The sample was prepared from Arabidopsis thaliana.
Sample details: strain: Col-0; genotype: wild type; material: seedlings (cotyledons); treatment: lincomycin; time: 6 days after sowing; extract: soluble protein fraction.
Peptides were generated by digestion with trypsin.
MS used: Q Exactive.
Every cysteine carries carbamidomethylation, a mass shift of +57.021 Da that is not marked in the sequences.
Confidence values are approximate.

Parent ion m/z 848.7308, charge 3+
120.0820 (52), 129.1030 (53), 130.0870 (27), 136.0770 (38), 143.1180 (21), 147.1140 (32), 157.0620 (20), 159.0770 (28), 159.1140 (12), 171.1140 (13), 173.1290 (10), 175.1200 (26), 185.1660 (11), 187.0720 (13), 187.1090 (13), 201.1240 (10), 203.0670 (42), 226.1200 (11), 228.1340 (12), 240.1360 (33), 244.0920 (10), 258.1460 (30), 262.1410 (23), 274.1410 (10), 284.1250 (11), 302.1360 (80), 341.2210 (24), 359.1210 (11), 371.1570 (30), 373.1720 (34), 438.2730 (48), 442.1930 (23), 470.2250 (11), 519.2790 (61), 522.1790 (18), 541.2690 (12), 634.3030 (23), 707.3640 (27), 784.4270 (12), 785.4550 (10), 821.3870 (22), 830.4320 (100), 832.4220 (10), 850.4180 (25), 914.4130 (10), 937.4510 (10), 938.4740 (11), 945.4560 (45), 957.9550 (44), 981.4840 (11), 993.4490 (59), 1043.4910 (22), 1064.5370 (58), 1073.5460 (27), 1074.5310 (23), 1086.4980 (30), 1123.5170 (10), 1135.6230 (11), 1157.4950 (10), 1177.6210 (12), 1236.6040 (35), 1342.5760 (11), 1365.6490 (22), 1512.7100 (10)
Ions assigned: 147.1140 = y1 +K, 262.1410 = y2 +S[Formyl], 519.2790 = y5 +GSI, 634.3030 = y6 +D, 830.4320 = y8 +PV, 945.4560 = y9 +D, 1073.5460 = y10 +K, 1236.6040 = y11 +Y, 1365.6490 = y12 +E, 1512.7100 = y13 +F, 821.3870 = y14^2 +E, 914.4130 = y16^2 +AD, 993.4490 = y18^2 +AS, 1086.4980 = y20^2 +SV, 203.0670 = b2 +SD, 302.1360 = b3 +V, 373.1720 = b4 +A, 129.1030 = y1-H2O, 130.0870 = y1-NH3, 284.1250 = b3-H2O, 442.1930 = b5-H2O, 541.2690 = b6-H2O, 274.1410 = a3, 143.1180 = int(VA-CO), 159.0770 = int(AS), 159.1140 = int(SV-CO), 171.1140 = int(VA), 173.1290 = int(SI-CO), 187.0720 = int(AD), 187.1090 = int(SV), 201.1240 = int(SI), 240.1360 = int(VAS-H2O), 258.1460 = int(VAS), 120.0820 = imm(F), 136.0770 = imm(Y)
Sequence: SDVASVASADEFEYKDPVDGSIS[Formyl]K
Reliability: 85%
Next best: none of these - 15%
Modifications: formylation on S23; Chemical formula: C109H166N26O44; Explained intensity: 66%; Observed mass: 2543.171 Da